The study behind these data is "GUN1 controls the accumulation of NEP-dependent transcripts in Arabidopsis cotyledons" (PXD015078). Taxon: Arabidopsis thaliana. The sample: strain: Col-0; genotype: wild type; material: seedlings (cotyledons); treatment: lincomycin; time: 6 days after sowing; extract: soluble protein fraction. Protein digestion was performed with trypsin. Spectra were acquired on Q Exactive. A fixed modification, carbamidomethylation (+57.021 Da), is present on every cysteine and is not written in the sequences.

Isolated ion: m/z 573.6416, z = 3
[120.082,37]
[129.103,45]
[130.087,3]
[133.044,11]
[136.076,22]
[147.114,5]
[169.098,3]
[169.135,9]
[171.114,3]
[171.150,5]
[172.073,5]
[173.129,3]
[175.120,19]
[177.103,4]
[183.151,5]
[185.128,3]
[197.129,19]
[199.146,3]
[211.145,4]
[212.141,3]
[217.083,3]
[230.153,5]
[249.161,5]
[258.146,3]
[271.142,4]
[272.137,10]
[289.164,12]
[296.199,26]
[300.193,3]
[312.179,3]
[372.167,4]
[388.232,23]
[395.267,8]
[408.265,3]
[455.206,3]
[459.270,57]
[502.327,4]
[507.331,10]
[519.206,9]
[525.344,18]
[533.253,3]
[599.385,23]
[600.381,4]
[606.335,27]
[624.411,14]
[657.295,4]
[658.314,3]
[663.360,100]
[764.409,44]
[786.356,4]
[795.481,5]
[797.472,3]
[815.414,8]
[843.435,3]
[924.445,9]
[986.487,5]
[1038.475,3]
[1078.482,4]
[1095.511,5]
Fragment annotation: 175.120 [y1 +R] | 289.164 [y2 +N] | 388.232 [y3 +V] | 459.270 [y4 +A] | 606.335 [y5 +F] | 663.360 [y6 +G] | 764.409 [y7 +T] | 924.445 [y8 +C] | 1038.475 [y9 +N] | 1095.511 [y10 +G] | 230.153 [b2 +KT] | 525.344 [b5 +PVV] | 624.411 [b6 +V] | 795.481 [b8 +GN] | 272.137 [y2-17] | 1078.482 [y10-17] | 212.141 [b2-18] | 408.265 [b4-18] | 507.331 [b5-18] | 169.135 [internal PV-28] | 171.114 [internal AV] | 171.150 [internal VV-28] | 172.073 [internal GN] | 197.129 [internal PV] | 199.146 [internal VV] | 271.142 [internal VGN] | 296.199 [internal PVV] | 395.267 [internal PVVV] | 120.082 [immonium F] | 133.044 [immonium C(cam)]
Candidate: KTPVVVGNCTGFAVNR - 99%
PTMs: only the fixed ones
Monoisotopic mass: 1717.8934 Da
Precursor error: +5.6 ppm
Intensity explained: 72%
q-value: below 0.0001
Measured neutral mass: 1717.903 Da
Order not shown by the fragments: K1-T2, P3-V5